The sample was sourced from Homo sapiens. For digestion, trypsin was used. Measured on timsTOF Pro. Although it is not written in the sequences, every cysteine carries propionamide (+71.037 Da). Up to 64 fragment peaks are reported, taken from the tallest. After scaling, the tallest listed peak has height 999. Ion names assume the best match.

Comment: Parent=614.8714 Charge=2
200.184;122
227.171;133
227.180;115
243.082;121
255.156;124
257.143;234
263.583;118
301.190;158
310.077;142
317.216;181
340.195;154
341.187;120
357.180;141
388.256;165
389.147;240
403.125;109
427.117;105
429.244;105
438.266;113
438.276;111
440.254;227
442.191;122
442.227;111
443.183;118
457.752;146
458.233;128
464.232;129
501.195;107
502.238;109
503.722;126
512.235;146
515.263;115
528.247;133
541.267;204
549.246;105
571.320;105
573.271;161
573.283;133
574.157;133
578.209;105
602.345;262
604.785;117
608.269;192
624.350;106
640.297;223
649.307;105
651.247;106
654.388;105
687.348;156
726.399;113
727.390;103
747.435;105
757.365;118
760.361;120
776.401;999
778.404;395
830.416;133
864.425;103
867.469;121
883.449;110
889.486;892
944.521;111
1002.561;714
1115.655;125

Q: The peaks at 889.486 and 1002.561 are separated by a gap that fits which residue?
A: Delta = 113.075; match: leucine or isoleucine (L/I) (residue mass 113.084).

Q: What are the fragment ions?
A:
y7: 776.401
y8: 889.486
y9: 1002.561
y6: 602.345
internal CDV: 389.147
y3: 317.216
y4: 388.256
b2: 227.171
y10: 1115.655

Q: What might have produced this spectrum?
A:
1. LLLICDVALGK - 0.99

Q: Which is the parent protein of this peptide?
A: Protein mono-ADP-ribosyltransferase PARP4 (PARP4, Q9UKK3), residues 499 to 509.